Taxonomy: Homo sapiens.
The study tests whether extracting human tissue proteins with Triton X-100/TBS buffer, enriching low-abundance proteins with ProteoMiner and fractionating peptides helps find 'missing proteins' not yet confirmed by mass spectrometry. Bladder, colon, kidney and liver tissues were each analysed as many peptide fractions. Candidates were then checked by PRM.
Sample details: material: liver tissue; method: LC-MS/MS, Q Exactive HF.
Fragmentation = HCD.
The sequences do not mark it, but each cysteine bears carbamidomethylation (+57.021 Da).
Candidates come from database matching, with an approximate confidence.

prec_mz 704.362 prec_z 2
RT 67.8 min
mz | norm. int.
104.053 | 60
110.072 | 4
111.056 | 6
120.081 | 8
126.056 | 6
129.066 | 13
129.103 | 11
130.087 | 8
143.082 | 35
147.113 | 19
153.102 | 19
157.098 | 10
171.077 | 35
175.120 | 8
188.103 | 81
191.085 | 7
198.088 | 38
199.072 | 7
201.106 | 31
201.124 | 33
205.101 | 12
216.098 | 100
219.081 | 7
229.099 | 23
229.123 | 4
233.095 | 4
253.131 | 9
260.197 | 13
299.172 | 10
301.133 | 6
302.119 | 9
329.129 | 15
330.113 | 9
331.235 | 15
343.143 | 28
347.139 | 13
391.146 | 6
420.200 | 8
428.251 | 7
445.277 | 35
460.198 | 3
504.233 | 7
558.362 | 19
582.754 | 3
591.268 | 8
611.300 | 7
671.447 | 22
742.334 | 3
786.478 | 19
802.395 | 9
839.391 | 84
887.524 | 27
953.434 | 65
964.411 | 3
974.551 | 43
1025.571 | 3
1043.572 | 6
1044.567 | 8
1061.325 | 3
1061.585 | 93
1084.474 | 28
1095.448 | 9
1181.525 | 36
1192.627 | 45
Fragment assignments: 216.098 = b2, 1061.585 = y10, 188.103 = a2, 104.053 = M immonium, 1192.627 = y11, 974.551 = y9, 198.088 = b2-H2O, 445.277 = y4, 887.524 = y8, 671.447 = y6, 786.478 = y7, 558.362 = y5, 147.113 = y1, 329.129 = b3-H2O, 331.235 = y3, 347.139 = b3, 260.197 = y2, 205.101 = internal TM-CO, 129.103 = y1-H2O, 299.172 = internal LNA, 330.113 = b3-NH3, 1044.567 = y10-NH3, 130.087 = y1-NH3, 428.251 = y4-NH3, 219.081 = internal MS, 199.072 = b2-NH3, 191.085 = internal MS-CO, 391.146 = internal SSTD, 1043.572 = y10-H2O, 233.095 = internal TM
Shortlist:
1. NTMSSTDLLNALK - 99%
Modifications: none | Theoretical neutral mass: 1406.7075 Da | Bond coverage: 11 of 12